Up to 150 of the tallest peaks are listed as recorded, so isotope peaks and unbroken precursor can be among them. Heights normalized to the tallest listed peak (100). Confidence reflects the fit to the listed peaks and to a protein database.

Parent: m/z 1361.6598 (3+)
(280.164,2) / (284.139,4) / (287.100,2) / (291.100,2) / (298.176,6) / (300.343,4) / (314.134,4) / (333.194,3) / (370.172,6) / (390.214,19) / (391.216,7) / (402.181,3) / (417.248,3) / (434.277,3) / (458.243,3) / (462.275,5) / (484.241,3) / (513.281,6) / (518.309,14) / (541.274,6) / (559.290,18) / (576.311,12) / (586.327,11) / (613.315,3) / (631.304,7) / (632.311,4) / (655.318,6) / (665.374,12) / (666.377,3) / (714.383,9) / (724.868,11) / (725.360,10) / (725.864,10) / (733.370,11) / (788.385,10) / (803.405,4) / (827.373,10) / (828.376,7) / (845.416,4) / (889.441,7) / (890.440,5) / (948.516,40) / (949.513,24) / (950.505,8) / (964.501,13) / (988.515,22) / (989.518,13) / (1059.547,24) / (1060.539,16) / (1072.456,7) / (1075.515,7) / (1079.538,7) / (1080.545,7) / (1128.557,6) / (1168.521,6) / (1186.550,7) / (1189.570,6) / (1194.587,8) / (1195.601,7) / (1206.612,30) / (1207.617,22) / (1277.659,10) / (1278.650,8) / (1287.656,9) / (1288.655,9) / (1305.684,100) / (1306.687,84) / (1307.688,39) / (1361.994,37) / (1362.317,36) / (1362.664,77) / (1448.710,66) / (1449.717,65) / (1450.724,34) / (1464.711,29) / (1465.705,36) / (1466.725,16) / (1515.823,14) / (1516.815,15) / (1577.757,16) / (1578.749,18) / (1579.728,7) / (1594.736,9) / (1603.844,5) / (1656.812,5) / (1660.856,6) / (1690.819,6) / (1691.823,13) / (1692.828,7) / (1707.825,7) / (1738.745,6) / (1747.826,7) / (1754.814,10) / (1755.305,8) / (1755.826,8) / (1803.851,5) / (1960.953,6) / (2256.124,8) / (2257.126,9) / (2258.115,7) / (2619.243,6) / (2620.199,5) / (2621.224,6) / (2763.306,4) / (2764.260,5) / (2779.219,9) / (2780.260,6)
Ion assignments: 333.194 (y(2)) | 390.214 (y(3)) | 518.309 (y(4)) | 665.374 (y(5)) | 948.516 (y(7)) | 1079.538 (y(8)) | 1448.710 (y(12)) | 724.868 (y(12)^2) | 1577.757 (y(13)) | 1690.819 (y(14)) | 462.275 (b(4)) | 576.311 (b(5)) | 788.385 (b(7)) | 889.441 (b(8)) | 988.515 (b(9)) | 1059.547 (b(10)) | 1206.612 (b(11)) | 1305.684 (b(12)) | 1515.823 (b(14)) | 559.290 (b(5)-NH3) | 1189.570 (b(11)-NH3) | 1287.656 (b(12)-H2O) | 1288.655 (b(12)-NH3) | 434.277 (a(4)) | 280.164 (PIS-H2O internal) | 284.139 (PW internal) | 287.100 (NGD internal) | 298.176 (PIS internal) | 314.134 (PDT internal) | 370.172 (PSAN internal) | 417.248 (VAFV internal) | 484.241 (PDTVA internal) | 541.274 (PISGW internal) | 631.304 (PDTVAF internal) | 655.318 (PISGWN internal) | 391.216 (y(3)+i) | 632.311 (PDTVAF internal+i) | 666.377 (y(5)+i) | 890.440 (b(8)+i) | 949.513 (y(7)+i) | 989.518 (b(9)+i) | 1080.545 (y(8)+i) | 1207.617 (b(11)+i) | 1306.687 (b(12)+i) | 1307.688 (b(12)+2i) | 1449.717 (y(12)+i) | 1450.724 (y(12)+2i) | 1516.815 (b(14)+i) | 1578.749 (y(13)+i) | 1691.823 (y(14)+i) | 1692.828 (y(14)+2i)
Assignment: KIGYNPDTVAFVPISGWNGDNM(+15.99)LEPSANMPWFKGWK - 98%
Modifications: oxidation on M22 | Theoretical neutral mass: 4081.9495 Da | Mass error: +2.0 ppm | Backbone bonds with an ion: 18 of 35 | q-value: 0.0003 | Taxon: Mus musculus | Measured neutral mass: 4081.958 Da | Order not fixed by the main ion series: K1-Y4, P6-D7, P13-I14, S15-M22, P25-N28, P30-W31, W35-K36

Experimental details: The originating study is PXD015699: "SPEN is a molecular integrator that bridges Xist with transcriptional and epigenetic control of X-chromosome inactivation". Sample: Mus musculus. Experimental condition: material: nuclear extract; extract: GFP-trap immunoprecipitate. Proteins were digested with trypsin. The measurements used Q Exactive HF-X as the mass spectrometer and HCD for fragmentation.